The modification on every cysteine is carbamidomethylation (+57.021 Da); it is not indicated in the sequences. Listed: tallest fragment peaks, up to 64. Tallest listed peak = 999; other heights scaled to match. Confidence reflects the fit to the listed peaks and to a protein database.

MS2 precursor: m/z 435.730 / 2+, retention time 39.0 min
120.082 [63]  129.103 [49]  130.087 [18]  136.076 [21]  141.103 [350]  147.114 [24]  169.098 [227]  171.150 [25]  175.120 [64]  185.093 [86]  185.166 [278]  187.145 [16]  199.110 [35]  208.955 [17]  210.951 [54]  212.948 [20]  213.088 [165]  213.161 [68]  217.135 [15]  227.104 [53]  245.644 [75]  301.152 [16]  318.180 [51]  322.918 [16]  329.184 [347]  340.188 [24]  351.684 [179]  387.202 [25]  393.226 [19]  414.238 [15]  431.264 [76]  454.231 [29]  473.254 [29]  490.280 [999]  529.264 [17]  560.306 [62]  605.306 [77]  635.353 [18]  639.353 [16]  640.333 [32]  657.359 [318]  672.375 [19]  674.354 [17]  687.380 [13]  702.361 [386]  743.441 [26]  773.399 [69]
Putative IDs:
  PAPDPFAR - confident, 99%
PTMs: none
Elemental formula: C40H59N11O11
Calculated monoisotopic mass: 869.4396 Da
Protein: Rho-associated protein kinase 2 (ROCK2, O75116)
Protein positions: 1353-1360
Protein's organism: Homo sapiens
Ion assignments:
175.120,y1
393.226,y3
490.280,y4
245.644,y4++
605.306,y5
702.361,y6
351.684,y6++
773.399,y7
387.202,y7++
169.098,b2
473.254,y4-NH3
141.103,a2
185.093,int PD-CO
213.088,int PD
120.082,immonium F

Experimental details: The sample was taken from Homo sapiens. The method of fragmentation was HCD.